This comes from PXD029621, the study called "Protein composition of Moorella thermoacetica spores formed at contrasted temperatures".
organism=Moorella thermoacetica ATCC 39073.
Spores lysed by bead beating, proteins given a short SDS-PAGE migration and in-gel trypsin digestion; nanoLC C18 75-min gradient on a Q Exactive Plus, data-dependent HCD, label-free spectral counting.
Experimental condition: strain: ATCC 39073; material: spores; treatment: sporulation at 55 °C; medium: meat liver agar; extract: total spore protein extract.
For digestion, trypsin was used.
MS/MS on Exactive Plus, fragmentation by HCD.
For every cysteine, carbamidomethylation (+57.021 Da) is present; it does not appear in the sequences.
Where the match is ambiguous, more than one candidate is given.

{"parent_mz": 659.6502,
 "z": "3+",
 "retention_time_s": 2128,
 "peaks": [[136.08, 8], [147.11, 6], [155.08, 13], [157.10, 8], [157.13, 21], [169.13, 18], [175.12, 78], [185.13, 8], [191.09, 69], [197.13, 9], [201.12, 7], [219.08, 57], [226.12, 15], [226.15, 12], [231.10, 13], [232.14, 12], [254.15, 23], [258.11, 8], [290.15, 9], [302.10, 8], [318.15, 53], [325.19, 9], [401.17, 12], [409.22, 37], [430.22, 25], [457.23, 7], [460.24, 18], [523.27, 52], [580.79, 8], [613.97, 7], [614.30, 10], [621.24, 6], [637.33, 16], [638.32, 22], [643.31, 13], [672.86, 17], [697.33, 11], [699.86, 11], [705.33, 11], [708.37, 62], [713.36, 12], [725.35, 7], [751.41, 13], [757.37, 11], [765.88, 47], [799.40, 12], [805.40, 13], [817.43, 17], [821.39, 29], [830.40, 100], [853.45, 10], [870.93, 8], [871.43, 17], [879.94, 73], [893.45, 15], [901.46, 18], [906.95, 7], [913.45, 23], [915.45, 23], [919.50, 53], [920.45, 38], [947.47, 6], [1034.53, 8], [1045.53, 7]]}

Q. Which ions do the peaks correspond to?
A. 175.12 is y1 | 817.43 is y6 | 409.22 is y6++ | 1045.53 is y8 | 523.27 is y8++ | 580.79 is y9++ | 637.33 is y10++ | 708.37 is y12++ | 765.88 is y13++ | 830.40 is y14++ | 879.94 is y15++ | 915.45 is y16++ | 219.08 is b2 | 318.15 is b3 | 699.86 is y12-NH3++ | 757.37 is y13-NH3++ | 821.39 is y14-H2O++ | 870.93 is y15-H2O++ | 871.43 is y15-NH3++ | 906.95 is y16-NH3++ | 155.08 is b2-CH4SO | 254.15 is b3-CH4SO | 191.09 is a2 | 638.32 is precursor-CH4SO+++ | 157.13 is int(AL-CO) | 185.13 is int(AL) | 258.11 is int(DAA) | 457.23 is int(LDLD)

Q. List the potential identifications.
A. M[Oxidation]AVEDAALDLDKENRDR (firm)